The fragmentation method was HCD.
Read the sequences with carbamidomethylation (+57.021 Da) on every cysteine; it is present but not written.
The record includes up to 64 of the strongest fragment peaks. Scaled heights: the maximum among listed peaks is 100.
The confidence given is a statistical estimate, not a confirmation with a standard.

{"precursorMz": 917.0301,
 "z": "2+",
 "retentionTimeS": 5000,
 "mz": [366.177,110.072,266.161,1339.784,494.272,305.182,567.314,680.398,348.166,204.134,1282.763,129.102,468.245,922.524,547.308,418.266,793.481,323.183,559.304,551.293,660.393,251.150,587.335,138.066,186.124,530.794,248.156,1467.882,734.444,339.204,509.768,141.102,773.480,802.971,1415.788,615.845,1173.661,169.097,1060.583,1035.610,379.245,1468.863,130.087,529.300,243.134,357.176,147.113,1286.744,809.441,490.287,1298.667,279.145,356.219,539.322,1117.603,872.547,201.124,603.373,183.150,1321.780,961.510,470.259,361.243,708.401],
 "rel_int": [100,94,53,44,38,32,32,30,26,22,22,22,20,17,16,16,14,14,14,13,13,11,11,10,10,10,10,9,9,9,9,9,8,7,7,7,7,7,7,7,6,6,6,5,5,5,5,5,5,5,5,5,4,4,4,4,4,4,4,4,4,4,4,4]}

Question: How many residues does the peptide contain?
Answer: 16 amino acid residues.

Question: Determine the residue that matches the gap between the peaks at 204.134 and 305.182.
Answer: The separation is 101.048, consistent with threonine (T) at residue mass 101.048.

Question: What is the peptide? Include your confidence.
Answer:
#1 DLHKPIQEVIIELTKG [99%]

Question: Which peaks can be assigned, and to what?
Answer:
m/z 110.07: imm. H
m/z 186.12: y2-H2O
m/z 201.12: a2
m/z 204.13: y2
m/z 243.13: IE internal
m/z 251.15: LH internal
m/z 266.16: HK internal
m/z 305.18: y3
m/z 339.20: PIQ internal
m/z 348.17: b3-H2O
m/z 356.22: IIE internal
m/z 357.18: QEV internal
m/z 366.18: b3
m/z 379.25: LHK internal
m/z 418.27: y4
m/z 468.25: PIQE internal
m/z 470.26: IQEV internal
m/z 494.27: b4
m/z 529.30: y5-H2O
m/z 530.79: b9²⁺
m/z 547.31: y5
m/z 567.31: PIQEV internal
m/z 587.34: b10²⁺
m/z 660.39: y6
m/z 680.40: PIQEVI internal
m/z 708.40: b12²⁺
m/z 734.44: y13²⁺
m/z 773.48: y7
m/z 802.97: y14²⁺
m/z 872.55: y8
m/z 961.51: b8
m/z 1060.58: b9
m/z 1173.66: b10
m/z 1286.74: b11
m/z 1321.78: y12-H2O
m/z 1339.78: y12
m/z 1415.79: b12
m/z 1467.88: y13